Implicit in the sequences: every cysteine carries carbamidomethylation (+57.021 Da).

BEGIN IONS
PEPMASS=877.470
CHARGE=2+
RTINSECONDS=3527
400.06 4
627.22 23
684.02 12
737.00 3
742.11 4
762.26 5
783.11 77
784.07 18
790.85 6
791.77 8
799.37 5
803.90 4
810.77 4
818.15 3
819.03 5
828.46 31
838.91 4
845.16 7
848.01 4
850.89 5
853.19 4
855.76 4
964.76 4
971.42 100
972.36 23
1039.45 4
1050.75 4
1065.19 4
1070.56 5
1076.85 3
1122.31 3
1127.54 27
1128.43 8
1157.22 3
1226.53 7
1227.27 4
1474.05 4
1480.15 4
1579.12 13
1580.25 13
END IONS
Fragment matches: 971.42: y8 | 1070.56: y9 +V | 1127.54: y10 +G | 1226.53: y11 +V | 742.11: y14^2 +AGQ | 791.77: y15^2 +V | 400.06: b4 | 627.22: b6 +QV | 684.02: b7 +G | 783.11: b8 +V | 784.07: b8 iso1 | 972.36: y8 iso1 | 1128.43: y10 iso1
Candidates, best first: {"(carb)-EVAGQVGVPLQDLMVR": "90%"}
Modifications: carbamylation on the N-terminus
Chemical formula: C75H128N22O24S
Intensity explained: 67%
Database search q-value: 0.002
Precursor neutral mass: 1752.925 Da

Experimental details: Sample origin: Mus musculus. Conditions of this sample: run type: fraction series; material: testis; extract: phosphopeptides, SCX-IMAC enrichment; fraction: 2. Enzyme used for proteolysis: trypsin. How were the spectra acquired? On LTQ Orbitrap, using CID. Fragment tolerance: 0.5 m/z.